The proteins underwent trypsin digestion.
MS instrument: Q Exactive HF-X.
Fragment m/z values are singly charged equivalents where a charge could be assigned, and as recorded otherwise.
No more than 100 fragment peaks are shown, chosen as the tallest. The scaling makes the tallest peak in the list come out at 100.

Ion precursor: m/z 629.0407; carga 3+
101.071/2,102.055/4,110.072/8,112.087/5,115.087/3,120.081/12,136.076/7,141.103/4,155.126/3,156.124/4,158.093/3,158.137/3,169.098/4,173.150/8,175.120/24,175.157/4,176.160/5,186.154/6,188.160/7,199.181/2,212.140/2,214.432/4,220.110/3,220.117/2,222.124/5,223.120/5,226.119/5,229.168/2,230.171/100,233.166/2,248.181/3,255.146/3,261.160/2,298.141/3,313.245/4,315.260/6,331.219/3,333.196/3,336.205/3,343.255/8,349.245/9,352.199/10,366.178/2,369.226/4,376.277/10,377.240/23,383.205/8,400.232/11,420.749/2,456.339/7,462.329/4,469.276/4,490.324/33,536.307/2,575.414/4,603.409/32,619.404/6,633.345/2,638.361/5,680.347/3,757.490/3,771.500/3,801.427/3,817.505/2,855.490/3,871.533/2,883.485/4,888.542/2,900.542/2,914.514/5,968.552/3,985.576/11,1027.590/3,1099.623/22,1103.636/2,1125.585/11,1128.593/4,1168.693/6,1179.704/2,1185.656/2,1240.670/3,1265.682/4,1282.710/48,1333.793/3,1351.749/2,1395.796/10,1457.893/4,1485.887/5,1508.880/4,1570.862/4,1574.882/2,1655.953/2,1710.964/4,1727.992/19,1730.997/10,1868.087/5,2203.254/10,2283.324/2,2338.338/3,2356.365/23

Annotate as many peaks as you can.
175.120 (y1) | 400.232 (y3) | 757.490 (y4) | 871.533 (y5) | 985.576 (y6) | 1185.656 (y8) | 1282.710 (y9) | 1395.796 (y10) | 1508.880 (y11) | 377.240 (b1) | 490.324 (b2) | 603.409 (b3) | 771.500 (b5) | 900.542 (b6) | 1485.887 (b9) | 158.093 (y1-NH3) | 383.205 (y3-NH3) | 968.552 (y6-NH3) | 1265.682 (y9-NH3) | 633.345 (y9-NH3^2) | 349.245 (a1) | 462.329 (a2) | 575.414 (a3) | 1457.893 (a9) | 298.141 (int PAE) | 883.485 (int PAENNK[+229.1629]) | 101.071 (imm Q) | 102.055 (imm E) | 112.087 (imm R-NH3) | 120.081 (imm F) | 230.171 (tag ion)

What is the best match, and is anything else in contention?
[+229.1629]-FLLPAENNK[+229.1629]PQR (confidence 0.99)

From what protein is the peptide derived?
Mitochondrial mRNA pseudouridine synthase RPUSD3 (RPUSD3, Q6P087), residues 276 to 287.

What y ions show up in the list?
y1, y3, y4, y5, y6, y8, y9, y10 and y11.

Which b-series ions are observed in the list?
b1, b2, b3, b5, b6 and b9.